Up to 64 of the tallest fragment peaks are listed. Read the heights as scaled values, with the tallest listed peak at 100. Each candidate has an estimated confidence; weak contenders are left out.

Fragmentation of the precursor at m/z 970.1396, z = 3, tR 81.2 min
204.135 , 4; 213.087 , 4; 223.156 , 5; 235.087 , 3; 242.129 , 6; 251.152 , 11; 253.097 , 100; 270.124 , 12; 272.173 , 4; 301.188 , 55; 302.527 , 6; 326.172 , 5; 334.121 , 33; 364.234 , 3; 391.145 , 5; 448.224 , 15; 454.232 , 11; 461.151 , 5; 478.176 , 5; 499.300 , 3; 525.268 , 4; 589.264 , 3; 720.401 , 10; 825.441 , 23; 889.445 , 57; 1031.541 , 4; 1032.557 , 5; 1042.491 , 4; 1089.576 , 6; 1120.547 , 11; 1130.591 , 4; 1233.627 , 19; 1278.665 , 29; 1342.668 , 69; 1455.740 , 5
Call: WM[+15.9949]GSGPNTGLGELHIPDLQPGSSIM[+15.9949]PGK (prob. 90%)
Mods: oxidation on M2 and oxidation on M25
Monoisotopic mass: 2907.3895 Da
Matched intensity: 62%
Bonds covered: 11 of 27
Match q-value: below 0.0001
Observed mass: 2907.397 Da
Fragment ions:
204.135	y2
213.087	PD internal
223.156	LH-CO internal
251.152	LH internal
270.124	b2-CH4SO
301.188	y3
326.172	IPD internal
334.121	b2
364.234	LHI internal
391.145	b3
448.224	y4
454.232	PDLQ internal
478.176	b4
589.264	PGSSIM[+15.9949] internal
889.445	y9
1031.541	y20 2+
1130.591	y11
1278.665	y13-CH4SO
1342.668	y13
1455.740	y14

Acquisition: Taxonomy: Microbacterium sp. Peptides were generated by digestion with trypsin. Instrument: Q Exactive HF.